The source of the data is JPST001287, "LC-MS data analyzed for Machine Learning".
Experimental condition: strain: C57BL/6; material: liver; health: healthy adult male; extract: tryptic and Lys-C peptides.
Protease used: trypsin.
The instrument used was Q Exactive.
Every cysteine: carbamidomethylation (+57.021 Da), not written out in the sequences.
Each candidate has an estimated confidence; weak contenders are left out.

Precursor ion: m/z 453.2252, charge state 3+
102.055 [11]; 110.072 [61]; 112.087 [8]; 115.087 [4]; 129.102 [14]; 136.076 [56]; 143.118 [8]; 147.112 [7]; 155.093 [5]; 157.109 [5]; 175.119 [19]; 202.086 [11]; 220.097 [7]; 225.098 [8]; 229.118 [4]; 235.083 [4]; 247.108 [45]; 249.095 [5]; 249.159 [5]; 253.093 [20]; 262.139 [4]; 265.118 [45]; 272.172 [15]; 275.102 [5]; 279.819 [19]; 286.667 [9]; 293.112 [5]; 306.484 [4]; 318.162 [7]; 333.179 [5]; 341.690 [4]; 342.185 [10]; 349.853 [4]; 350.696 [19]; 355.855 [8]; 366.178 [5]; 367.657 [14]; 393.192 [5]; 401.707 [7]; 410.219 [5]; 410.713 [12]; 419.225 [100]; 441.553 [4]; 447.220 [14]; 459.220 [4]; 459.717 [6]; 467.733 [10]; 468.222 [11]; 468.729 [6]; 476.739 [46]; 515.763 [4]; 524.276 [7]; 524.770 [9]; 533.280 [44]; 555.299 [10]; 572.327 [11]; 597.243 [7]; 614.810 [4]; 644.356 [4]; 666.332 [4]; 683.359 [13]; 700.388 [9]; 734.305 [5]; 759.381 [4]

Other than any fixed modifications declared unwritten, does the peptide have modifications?
No reportable modification.

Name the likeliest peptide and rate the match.
EYLDHQSGRPR
P(correct): 0.99
Runners-up: none in contention

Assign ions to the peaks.
  419.225 y7++
  110.072 H immonium
  136.076 Y immonium
  476.739 y8++
  265.118 a2
  533.280 y9++
  253.093 internal DH
  350.696 y6++
  175.119 y1
  272.172 y2
  447.220 p-H2O+++
  683.359 y6-NH3
  410.713 y7-NH3++
  572.327 y5
  102.055 a1
  468.222 y8-NH3++
  555.299 y5-NH3
  467.733 y8-H2O++
  342.185 y6-NH3++
  524.770 y9-NH3++
  700.388 y6
  286.667 y5++
  355.855 y9+++
  112.087 R-NH3 immonium
  225.098 internal DH-CO
  524.276 y9-H2O++
  318.162 y8+++
  410.219 y7-H2O++
  275.102 b2-H2O
  293.112 b2
  366.178 internal LDH
  157.109 y1-H2O
  341.690 y6-H2O++
  614.810 y10++
  229.118 internal LD